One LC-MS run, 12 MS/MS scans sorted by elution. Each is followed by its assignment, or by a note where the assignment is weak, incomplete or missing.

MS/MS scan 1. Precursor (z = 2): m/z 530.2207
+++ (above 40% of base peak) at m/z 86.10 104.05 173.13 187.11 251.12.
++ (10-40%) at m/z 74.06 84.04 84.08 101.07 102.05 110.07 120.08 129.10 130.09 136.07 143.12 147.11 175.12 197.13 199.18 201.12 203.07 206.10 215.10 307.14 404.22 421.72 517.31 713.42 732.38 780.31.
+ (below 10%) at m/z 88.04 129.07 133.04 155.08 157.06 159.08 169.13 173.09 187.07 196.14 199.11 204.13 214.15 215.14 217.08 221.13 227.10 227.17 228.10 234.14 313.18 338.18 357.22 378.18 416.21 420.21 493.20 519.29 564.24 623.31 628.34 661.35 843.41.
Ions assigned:
- Imm-E-H2O, 84.04
- Imm-K-NH3, 84.08
- Imm-D, 88.04
- Imm-E, 102.05
- Imm-M, 104.05
- Imm-F, 120.08
- y1-H2O, 129.10
- y1-NH3, 130.09
- Imm-C(cam), 133.04
- y1, 147.11
- a2, 251.12
- y2, 307.14
- y3, 378.18
- y4, 493.20
- y5, 564.24
- y7, 780.31
ID: MFSEADAC(cam)K selected as M+1 - very likely, 95%
Mods: carbamidomethylation on C8; Elemental formula: C43H67N11O16S2; From protein: Spectrin beta chain (SPTBN2, A0A671YL46); Neutral mass: 1058.427 Da (M+1 peak)

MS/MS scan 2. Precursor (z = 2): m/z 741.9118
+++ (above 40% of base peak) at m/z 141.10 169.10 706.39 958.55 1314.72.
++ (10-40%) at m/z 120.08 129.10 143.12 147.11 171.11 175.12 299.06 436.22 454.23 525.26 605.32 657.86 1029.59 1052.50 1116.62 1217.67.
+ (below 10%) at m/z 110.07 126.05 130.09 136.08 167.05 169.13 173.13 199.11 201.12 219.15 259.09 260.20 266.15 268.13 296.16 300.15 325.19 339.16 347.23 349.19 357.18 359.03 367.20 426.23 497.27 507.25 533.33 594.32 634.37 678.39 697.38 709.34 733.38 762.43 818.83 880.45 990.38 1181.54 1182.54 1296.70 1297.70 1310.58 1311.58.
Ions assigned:
- y1-H2O, 129.10
- y1-NH3, 130.09
- a2, 141.10
- y1, 147.11
- b2, 169.10
- int. PT-CO, 171.11
- int. SL-CO, 173.13
- int. PT, 199.11
- int. SL, 201.12
- y2, 260.20
- b3, 266.15
- int. PPT, 296.16
- int. PVQ, 325.19
- y3, 347.23
- b4-H2O, 349.19
- int. PTSA, 357.18
- b4, 367.20
- a5, 426.23
- b5-H2O, 436.22
- b5, 454.23
- a6, 497.27
- b6-H2O, 507.25
- b6, 525.26
- y5, 533.33
- y6, 634.37
- y13^2, 657.86
- y14-H2O^2, 697.38
- y14^2, 706.39
- y7, 762.43
- y9, 958.55
- y10, 1029.59
- y11, 1116.62
- y12, 1217.67
- y13-H2O, 1296.70
- y13-NH3, 1297.70
- y13, 1314.72
ID: APPTSAPVQTSVSLK - likely, 75%
Neutral mass: 1481.809 Da

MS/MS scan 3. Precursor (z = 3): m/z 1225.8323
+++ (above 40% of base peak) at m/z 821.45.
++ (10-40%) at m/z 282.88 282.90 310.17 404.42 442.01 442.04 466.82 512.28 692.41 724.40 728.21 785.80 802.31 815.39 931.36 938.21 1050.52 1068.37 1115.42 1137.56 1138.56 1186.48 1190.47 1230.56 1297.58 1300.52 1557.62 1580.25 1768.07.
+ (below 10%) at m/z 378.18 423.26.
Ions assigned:
- y2, 310.17
- y3, 423.26
- int. PPGFL, 512.28
- y6, 724.40
- b6, 802.31
- y7, 821.45
- b7, 931.36
- y9, 1050.52
- y20-NH3^2, 1115.42
- y10, 1137.56
- y10 iso1, 1138.56
- b10, 1186.48
- y11, 1297.58
- b11, 1300.52
- b13, 1557.62
ID: EEEEREEPSANQETADSEDDSC(cam)SDNPPGFLYK selected as M+1 - very likely, 90%
Mods: carbamidomethylation on C22; Elemental formula: C149H220N40O67S; From protein: Bridging integrator 2b (bin2b, A0A671V3D0); Neutral mass: 3674.475 Da (M+1 peak)

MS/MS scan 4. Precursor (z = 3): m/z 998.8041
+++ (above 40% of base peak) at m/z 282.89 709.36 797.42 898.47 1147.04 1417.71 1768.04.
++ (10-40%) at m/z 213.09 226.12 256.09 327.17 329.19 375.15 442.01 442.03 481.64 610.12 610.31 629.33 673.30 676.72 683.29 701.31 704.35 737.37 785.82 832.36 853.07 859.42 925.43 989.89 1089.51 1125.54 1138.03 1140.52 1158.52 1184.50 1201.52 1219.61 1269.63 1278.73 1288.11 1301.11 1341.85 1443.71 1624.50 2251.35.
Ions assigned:
- int. DP, 213.09
- int. PGA, 226.12
- b3-H2O, 256.09
- int. TPGA, 327.17
- y3, 329.19
- b4, 375.15
- y13^2, 610.31
- y7, 629.33
- b8-H2O, 683.29
- b8, 701.31
- y15^2, 709.36
- y9, 797.42
- y10, 898.47
- y18^2, 925.43
- y13, 1219.61
- y15, 1417.71
ID: GSETPGATPSTRMWDPTPSHTPAGAATPGR selected as M+3 - very likely, 90%
Mods: none; Elemental formula: C126H195N39O44S; From protein: Splicing factor 3B subunit 1 (SF3B1, A0A671YK81); Neutral mass: 2993.390 Da (M+3 peak)

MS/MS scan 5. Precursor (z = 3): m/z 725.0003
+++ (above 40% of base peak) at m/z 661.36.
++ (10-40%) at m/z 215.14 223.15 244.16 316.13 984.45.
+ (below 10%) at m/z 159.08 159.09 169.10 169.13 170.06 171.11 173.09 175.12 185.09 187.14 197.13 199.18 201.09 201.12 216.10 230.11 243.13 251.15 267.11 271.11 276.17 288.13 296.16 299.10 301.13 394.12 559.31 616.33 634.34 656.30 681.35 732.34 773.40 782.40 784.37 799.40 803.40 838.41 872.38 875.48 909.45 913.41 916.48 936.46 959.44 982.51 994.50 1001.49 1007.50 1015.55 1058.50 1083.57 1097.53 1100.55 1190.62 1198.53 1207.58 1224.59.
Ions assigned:
- Imm-W, 159.09
- y1, 175.12
- a2, 288.13
- b2, 316.13
- y6, 656.30
- y7, 784.37
- y16^2, 872.38
- y8, 913.41
- y9, 984.45
- y10, 1097.53
ID: WELTEEGTEIAEQGSHEAR selected as M+1 - very likely, 90%
Mods: none; Elemental formula: C91H138N26O36; From protein: Phenylalanine--tRNA ligase alpha subunit (FARSA, A0A671Y4H1); Neutral mass: 2171.979 Da (M+1 peak)

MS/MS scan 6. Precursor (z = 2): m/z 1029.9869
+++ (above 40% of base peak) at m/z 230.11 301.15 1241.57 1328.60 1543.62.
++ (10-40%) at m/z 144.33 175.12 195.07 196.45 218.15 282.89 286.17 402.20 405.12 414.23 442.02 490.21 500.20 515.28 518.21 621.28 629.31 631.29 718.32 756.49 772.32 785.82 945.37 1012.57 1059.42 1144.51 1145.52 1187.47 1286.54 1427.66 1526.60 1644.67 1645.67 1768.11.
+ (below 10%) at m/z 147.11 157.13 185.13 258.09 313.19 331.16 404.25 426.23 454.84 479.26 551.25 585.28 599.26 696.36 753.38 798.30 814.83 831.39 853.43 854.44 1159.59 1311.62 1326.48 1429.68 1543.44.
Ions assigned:
- y1, 175.12
- b4, 405.12
- a5, 490.21
- b5-H2O, 500.20
- b5, 518.21
- y12^2, 621.28
- b6, 631.29
- y8, 831.39
- y11, 1144.51
- y11 iso1, 1145.52
- y12, 1241.57
- y13, 1328.60
- y14, 1427.66
ID: SDSDLLVSPPSEEEGGLGNR selected as M+1 - very likely, 90%
Mods: none; Elemental formula: C84H136N24O36; From protein: Ankyrin repeat and sterile alpha motif domain containing 1A (ANKS1A, A0A671Y5D4); Neutral mass: 2057.959 Da (M+1 peak)

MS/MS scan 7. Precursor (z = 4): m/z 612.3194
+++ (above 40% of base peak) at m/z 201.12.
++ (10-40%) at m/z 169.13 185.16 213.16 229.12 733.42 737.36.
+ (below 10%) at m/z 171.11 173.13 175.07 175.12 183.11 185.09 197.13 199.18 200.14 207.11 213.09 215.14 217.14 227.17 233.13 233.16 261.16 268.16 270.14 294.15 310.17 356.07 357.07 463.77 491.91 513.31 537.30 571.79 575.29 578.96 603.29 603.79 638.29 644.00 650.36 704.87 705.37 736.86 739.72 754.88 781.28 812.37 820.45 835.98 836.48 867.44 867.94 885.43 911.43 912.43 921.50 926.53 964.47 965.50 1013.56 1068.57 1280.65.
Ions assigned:
- a2, 201.12
- b2, 229.12
- y2, 310.17
- y4, 537.30
- y17^3, 644.00
- int. PVHTSK, 650.36
- y6, 733.42
- y20^3, 739.72
- y7, 820.45
- y15^2, 867.44
- y15^2 iso1, 867.94
- y8, 921.50
- y17^2, 965.50
- y9, 1068.57
- y11, 1280.65
ID: DISSLPVHTSKPDFTSPVNLYK selected as M+1 - near certain, 99%
Mods: none; Elemental formula: C111H173N27O35; From protein: Pre-mRNA 3'-end-processing factor FIP1 (fip1l1b, A0A671YH15); Neutral mass: 2445.248 Da (M+1 peak)

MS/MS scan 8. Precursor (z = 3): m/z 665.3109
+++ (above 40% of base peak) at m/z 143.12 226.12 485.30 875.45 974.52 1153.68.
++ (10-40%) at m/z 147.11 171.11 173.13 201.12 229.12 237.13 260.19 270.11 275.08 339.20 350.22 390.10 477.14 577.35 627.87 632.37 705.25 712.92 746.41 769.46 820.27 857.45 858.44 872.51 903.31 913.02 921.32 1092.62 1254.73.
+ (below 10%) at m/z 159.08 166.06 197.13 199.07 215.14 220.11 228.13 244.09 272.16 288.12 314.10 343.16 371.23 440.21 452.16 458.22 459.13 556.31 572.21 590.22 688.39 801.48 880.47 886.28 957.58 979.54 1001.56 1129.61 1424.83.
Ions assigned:
- y1, 147.11
- int. SL-CO, 173.13
- int. SL, 201.12
- int. PQ, 226.12
- int. LD, 229.12
- int. Q(deam)N, 244.09
- y2, 260.19
- b2, 275.08
- int. PQI, 339.20
- int. VQ(deam)N, 343.16
- y3-NH3, 371.23
- b3, 390.10
- b4-H2O, 459.13
- b4, 477.14
- y4, 485.30
- b5-H2O, 572.21
- b5, 590.22
- y5, 632.37
- b6, 705.25
- y6, 746.41
- b7, 820.27
- y7, 875.45
- b8-H2O, 903.31
- b8, 921.32
- y8, 974.52
ID: C(cam)NDSLDDTVVQ(deam)NFPQIK - very likely, 95%
Mods: carbamidomethylation on C1 and deamidation on Q11; Elemental formula: C84H132N22O32S; Neutral mass: 1992.911 Da

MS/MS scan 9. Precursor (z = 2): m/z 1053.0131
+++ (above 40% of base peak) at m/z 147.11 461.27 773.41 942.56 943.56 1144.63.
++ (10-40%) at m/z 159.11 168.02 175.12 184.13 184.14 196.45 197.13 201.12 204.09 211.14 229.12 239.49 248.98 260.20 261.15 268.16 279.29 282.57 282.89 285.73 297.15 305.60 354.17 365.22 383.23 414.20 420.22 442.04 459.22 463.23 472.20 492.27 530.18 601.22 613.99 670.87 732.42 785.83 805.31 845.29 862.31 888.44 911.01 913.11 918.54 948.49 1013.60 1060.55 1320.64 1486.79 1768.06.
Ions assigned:
- y1, 147.11
- y2, 261.15
- int. APIT, 383.23
- int. ANEV, 414.20
- y4, 461.27
- b7-H2O, 530.18
- b8-H2O, 601.22
- y7, 732.42
- b10-NH3, 845.29
- b10, 862.31
- y9, 942.56
- y9 iso1, 943.56
- y10, 1013.60
- y11, 1144.63
- y14, 1486.79
ID: GGMGGGMANEVMAPITAVTVNK - very likely, 90%
Mods: none; Elemental formula: C87H149N25O29S3; From protein: Keratin, type II cytoskeletal 8-like (LOC115583920, A0A671XHD7); Neutral mass: 2104.012 Da

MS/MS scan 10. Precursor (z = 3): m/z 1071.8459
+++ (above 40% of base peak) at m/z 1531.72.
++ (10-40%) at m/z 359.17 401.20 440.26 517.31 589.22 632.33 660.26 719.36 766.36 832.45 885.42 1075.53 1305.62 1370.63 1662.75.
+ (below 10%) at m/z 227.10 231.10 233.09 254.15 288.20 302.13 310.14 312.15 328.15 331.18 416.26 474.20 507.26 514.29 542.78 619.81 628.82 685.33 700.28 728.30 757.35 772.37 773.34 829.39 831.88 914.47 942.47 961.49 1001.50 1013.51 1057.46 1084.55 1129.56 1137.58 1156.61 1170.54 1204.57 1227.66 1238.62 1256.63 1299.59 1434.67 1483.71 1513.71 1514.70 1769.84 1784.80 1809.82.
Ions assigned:
- int. PE, 227.10
- int. TE, 231.10
- y2, 288.20
- int. TEA, 302.13
- int. PET-H2O, 310.14
- b3-H2O, 312.15
- int. PET, 328.15
- b4, 401.20
- y3, 416.26
- b5, 514.29
- y4, 517.31
- y5, 632.33
- int. PETENE, 700.28
- y6, 719.36
- y13-H2O^2, 757.35
- y13^2, 766.36
- b7, 772.37
- b8, 829.39
- y14^2, 831.88
- y7, 832.45
- b9, 942.47
- y8, 961.49
- b10, 1013.51
- y9, 1075.53
- b11, 1084.55
- b12-H2O, 1137.58
- y10, 1204.57
- b13-H2O, 1238.62
- b13, 1256.63
- y11, 1305.62
- y12, 1434.67
- y13-H2O, 1513.71
- y13-NH3, 1514.70
- y13, 1531.72
- y14, 1662.75
- y15, 1809.82
ID: VTEAIEEGIAAATM(ox)FMPETENELSDTQLR selected as M+1 - near certain, 99%
Mods: oxidation on M14; Elemental formula: C135H218N34O52S2; From protein: 5'-nucleotidase, cytosolic IB b (LOC115574610, A0A671Y2P5); Neutral mass: 3212.516 Da (M+1 peak)

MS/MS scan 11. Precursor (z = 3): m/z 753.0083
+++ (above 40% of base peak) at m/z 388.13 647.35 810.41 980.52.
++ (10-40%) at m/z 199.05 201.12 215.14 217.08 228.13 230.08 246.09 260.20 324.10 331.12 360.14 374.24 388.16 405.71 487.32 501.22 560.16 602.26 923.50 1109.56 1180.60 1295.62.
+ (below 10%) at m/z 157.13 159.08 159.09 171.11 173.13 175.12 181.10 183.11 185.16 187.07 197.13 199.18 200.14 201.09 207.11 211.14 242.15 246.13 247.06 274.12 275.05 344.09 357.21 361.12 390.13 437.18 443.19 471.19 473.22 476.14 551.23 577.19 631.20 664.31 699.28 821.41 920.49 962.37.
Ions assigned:
- int. DA-CO, 159.08
- int. GI, 171.11
- int. DA, 187.07
- int. LT-H2O, 197.13
- int. LN-CO, 200.14
- int. AE, 201.09
- int. LT, 215.14
- int. TD, 217.08
- int. LN, 228.13
- int. DN, 230.08
- int. NM, 246.09
- int. C(cam)L-CO, 246.13
- a2, 247.06
- y2, 260.20
- int. C(cam)L, 274.12
- b2, 275.05
- int. YC(cam), 324.10
- int. TDN, 331.12
- y3-NH3, 357.21
- a3, 360.14
- int. DNM, 361.12
- y3, 374.24
- b3, 388.13
- int. C(cam)LN, 388.16
- y6^2, 405.71
- int. IYC(cam), 437.18
- a4, 473.22
- int. DNMD, 476.14
- y4, 487.32
- b4, 501.22
- int. YC(cam)LN, 551.23
- b5, 602.26
- y5, 647.35
- b6-H2O, 699.28
- y6, 810.41
- y7, 923.50
- b8, 962.37
- y8, 980.52
- y9, 1109.56
- y10, 1180.60
- y11, 1295.62
ID: C(pyrocam)MLLTDNMDAEGIYC(cam)LNLK - likely, 75%
Neutral mass: 2256.003 Da

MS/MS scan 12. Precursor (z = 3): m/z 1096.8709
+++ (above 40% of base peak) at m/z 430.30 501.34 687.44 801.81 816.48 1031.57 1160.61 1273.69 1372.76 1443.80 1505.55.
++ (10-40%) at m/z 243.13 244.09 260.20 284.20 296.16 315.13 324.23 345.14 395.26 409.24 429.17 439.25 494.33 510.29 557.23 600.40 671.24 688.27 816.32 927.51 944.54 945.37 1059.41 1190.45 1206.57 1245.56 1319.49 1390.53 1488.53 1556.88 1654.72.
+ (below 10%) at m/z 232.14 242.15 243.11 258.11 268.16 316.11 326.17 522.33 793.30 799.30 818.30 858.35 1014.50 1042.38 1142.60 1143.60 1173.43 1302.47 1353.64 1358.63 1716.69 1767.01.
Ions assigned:
- int. AGL, 242.15
- int. NQ, 243.11
- int. LE, 243.13
- b2, 244.09
- int. QE, 258.11
- y2, 260.20
- int. LAV, 284.20
- b3, 315.13
- int. EAD, 316.11
- int. ESQ, 345.14
- b4, 429.17
- y4, 430.30
- y5, 501.34
- b5, 557.23
- y6, 600.40
- b6-NH3, 671.24
- y7, 687.44
- b6, 688.27
- b7-NH3, 799.30
- b7, 816.32
- y8, 816.48
- y9-NH3, 927.51
- y9, 944.54
- b8, 945.37
- y10, 1031.57
- b9-NH3, 1042.38
- b9, 1059.41
- y11-H2O, 1142.60
- y11-H2O iso1, 1143.60
- y11, 1160.61
- b10-NH3, 1173.43
- b10, 1190.45
- y12, 1273.69
- b11-NH3, 1302.47
- b11, 1319.49
- y13, 1372.76
- b12, 1390.53
- y14, 1443.80
- b13-NH3, 1488.53
- b13, 1505.55
- y15, 1556.88
ID: DQANQMQENMEADP(ox)LLAVLESQESVAGLLK selected as M+1 - near certain, 99%
Mods: oxidation on P14; Elemental formula: C137H227N37O52S2; From protein: Protein phosphatase 6, regulatory subunit 2a (PPP6R2, A0A671Y9Z8); Neutral mass: 3287.591 Da (M+1 peak)

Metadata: The material is from Sparus aurata. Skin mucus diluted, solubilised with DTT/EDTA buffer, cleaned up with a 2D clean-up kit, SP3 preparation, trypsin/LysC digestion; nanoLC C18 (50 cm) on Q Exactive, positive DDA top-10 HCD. Sample details: material: skin mucus; treatment: repeated net-handling. The proteins had been digested by trypsin. The instrument was Q Exactive.